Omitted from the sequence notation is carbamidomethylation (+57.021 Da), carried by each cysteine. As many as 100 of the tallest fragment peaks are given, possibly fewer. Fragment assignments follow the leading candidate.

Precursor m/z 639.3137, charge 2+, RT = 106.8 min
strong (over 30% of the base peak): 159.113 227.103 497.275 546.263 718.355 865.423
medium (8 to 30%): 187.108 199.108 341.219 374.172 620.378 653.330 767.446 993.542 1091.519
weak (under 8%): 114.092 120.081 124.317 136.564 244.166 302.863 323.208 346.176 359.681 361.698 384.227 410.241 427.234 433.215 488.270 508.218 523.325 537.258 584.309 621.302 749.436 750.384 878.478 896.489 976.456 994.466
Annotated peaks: imm F (120.081) | a2 (159.113) | b2 (187.108) | int. PE-CO (199.108) | int. PE (227.103) | y2 (244.166) | y3-H2O (323.208) | y3 (341.219) | y6++ (359.681) | int. PEF (374.172) | y7-H3PO4++ (384.227) | y4-H3PO4 (410.241) | y7++ (433.215) | y9-H3PO4++ (497.275) | y4 (508.218) | y5-H3PO4 (523.325) | y9-H2O++ (537.258) | y9++ (546.263) | int. PEFPL (584.309) | y6-H3PO4 (620.378) | y5 (621.302) | y6 (718.355) | y7-H3PO4 (767.446) | y7 (865.423) | y8-H3PO4 (896.489) | y8-H2O (976.456) | y9-H3PO4 (993.542) | y8 (994.466) | y9 (1091.519)
Match: SVPEFPLS(ph)PPK [almost certain, 99%]
Share of listed intensity explained: 95%; Cleavages seen: 8 of 10; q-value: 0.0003; Protein: Stathmin (STMN1, P16949); Location: 31-41; Species: Homo sapiens; Measured neutral mass: 1276.613 Da; Order not fixed by the main ion series: S1-V2, P10-K11

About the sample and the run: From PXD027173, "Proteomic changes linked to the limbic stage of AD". The sample originates from Homo sapiens. Sample conditions: material: brain tissue, entorhinal cortex; clinical group: Alzheimer's disease (Braak stage III-IV); extract: Fe(III)-IMAC phosphopeptide enrichment. The digest was prepared with trypsin. The instrument in this experiment was Q Exactive HF; ions were fragmented by HCD.